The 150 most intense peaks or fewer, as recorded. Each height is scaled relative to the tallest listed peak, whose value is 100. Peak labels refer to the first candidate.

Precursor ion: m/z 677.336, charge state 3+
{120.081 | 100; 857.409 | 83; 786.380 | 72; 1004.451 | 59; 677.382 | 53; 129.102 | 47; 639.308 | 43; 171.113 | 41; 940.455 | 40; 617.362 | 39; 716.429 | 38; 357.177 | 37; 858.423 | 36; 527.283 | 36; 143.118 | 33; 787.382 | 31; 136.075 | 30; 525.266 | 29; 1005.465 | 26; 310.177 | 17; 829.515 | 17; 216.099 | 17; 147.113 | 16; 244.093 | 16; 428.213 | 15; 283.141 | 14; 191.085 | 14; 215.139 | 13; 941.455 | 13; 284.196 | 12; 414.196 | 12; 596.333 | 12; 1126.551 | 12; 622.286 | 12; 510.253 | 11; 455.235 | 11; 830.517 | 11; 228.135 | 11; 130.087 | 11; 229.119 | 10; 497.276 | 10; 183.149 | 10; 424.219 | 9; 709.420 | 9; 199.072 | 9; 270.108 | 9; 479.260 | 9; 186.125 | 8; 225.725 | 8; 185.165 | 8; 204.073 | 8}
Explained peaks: 120.081 [Imm-F]; 129.102 [y1-H2O]; 130.087 [y1-NH3]; 136.075 [Imm-Y]; 143.118 [a2]; 147.113 [y1]; 171.113 [b2]; 216.099 [int. NT]; 228.135 [int. IN]; 244.093 [int. NE]; 284.196 [b3]; 310.177 [y2]; 357.177 [int. INE]; 424.219 [y3]; 428.213 [int. AINE]; 510.253 [b5-NH3]; 525.266 [y4]; 527.283 [b5]; 622.286 [y5-NH3]; 639.308 [y5]; 786.380 [y6]; 787.382 [y6 isotope]; 857.409 [y7]; 940.455 [y8-CH4SO]; 941.455 [y8-CH4SO isotope]; 1004.451 [y8]; 1126.551 [y10-CH4SO]
Peptide matches: {"VAINELAESVM[Oxidation]AFNTNYK": "99%"}
Modified residues: oxidation on M11; Elemental formula: C89H140N22O30S; Bonds covered: 11 of 17; Protein match: mitochondrial processing peptidase (A0A3Q7GGP4)

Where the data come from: This one is from Solanum lycopersicum. Sample details: strain: Micro-Tom; material: stamens from 10 mm floral buds. The peptides result from digestion with trypsin. Instrument used: Q Exactive.